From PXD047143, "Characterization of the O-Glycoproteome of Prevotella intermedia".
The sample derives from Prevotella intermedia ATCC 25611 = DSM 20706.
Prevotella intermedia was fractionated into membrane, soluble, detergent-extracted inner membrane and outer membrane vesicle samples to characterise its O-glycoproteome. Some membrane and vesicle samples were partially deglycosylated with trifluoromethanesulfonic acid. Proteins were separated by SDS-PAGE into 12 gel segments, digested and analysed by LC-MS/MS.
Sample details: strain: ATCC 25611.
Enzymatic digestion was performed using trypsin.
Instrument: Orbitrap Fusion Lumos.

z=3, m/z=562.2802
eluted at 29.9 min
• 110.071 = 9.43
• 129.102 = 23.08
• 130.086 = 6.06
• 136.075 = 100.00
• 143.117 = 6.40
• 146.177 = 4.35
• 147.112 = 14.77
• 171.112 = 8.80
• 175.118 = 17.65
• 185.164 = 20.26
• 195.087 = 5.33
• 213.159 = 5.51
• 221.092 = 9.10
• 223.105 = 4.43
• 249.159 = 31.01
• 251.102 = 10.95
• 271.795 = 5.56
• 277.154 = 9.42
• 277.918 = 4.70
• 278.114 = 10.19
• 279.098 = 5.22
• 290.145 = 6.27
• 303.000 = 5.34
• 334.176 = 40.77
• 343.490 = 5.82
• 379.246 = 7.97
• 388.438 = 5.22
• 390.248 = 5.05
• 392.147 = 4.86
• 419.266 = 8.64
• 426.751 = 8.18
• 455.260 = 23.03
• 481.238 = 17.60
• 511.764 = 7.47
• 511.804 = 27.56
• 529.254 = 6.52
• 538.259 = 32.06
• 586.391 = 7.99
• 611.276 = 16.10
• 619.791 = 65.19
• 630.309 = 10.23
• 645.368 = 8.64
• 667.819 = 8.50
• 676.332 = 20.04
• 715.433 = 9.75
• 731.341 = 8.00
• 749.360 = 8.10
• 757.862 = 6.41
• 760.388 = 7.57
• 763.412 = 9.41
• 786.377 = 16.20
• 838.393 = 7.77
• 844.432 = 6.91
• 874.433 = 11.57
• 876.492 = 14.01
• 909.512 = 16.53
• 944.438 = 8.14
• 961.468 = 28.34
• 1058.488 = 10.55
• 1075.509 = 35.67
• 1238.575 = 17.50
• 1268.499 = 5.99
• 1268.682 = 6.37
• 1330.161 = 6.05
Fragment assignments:
  175.118 y_1
  290.145 y_2
  645.368 y_5
  760.388 y_6
  874.433 y_7
  961.468 y_8
  481.238 y_8^2
  1075.509 y_9
  538.259 y_9^2
  1238.575 y_10
  619.791 y_10^2
  676.332 y_11^2
  757.862 y_12^2
  786.377 y_13^2
  171.112 b_2
  334.176 b_3
  944.438 y_8-17
  1058.488 y_9-17
  529.254 y_9-18^2
  611.276 y_10-17^2
  667.819 y_11-17^2
  143.117 a_2
  221.092 internal GY
  249.159 internal YI-28
  277.154 internal YI
  278.114 internal YN
  136.075 immonium Y
Top hit: LGYIYNSNDNLKDR (near certain, 99%)
Formula: C73H113N21O25
Calculated monoisotopic mass: 1683.8216 Da
Explained intensity: 62%
Bonds covered: 11 of 13
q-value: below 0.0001
Observed mass: 1683.819 Da
Residues whose order the peaks leave open: N10-K12